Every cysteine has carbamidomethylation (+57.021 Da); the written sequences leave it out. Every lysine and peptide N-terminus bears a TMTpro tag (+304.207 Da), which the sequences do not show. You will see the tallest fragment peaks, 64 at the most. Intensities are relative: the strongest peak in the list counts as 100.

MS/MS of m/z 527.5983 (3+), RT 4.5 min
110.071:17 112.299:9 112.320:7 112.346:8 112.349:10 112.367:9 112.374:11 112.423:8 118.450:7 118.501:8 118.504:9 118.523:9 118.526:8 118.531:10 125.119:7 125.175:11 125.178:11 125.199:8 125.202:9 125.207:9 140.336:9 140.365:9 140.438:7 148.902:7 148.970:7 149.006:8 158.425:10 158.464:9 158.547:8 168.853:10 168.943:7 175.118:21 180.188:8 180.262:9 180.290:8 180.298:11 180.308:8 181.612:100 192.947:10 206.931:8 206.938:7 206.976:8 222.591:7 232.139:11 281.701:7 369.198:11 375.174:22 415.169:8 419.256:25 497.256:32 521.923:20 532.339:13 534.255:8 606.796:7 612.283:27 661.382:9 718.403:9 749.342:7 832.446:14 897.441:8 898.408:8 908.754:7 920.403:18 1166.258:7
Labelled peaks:
mz,ion
110.071,immonium H
175.118,y1
232.139,y2
369.198,y3
375.174,y6++
419.256,b1
497.256,y4
521.923,precursor-NH3+++
532.339,b2
534.255,b7-NH3++
606.796,b8++
612.283,y5
661.382,b3
718.403,b4
749.342,y6
832.446,b5
920.403,y8
Proposed peptide: NLEGNHDQHGR [99%]
Molecular formula: C58[13C]7H102N22[15N]2O22
Precursor error: -2.9 ppm
Matched intensity: 36%
Species: Homo sapiens
Stretches of unproven order: none

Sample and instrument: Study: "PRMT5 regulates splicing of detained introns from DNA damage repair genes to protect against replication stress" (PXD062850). The sample was sourced from Homo sapiens. Conditions of this sample: material: Merkel cell carcinoma cells. Enzyme: trypsin. Instrument used: Orbitrap Eclipse. Fragmentation used: HCD.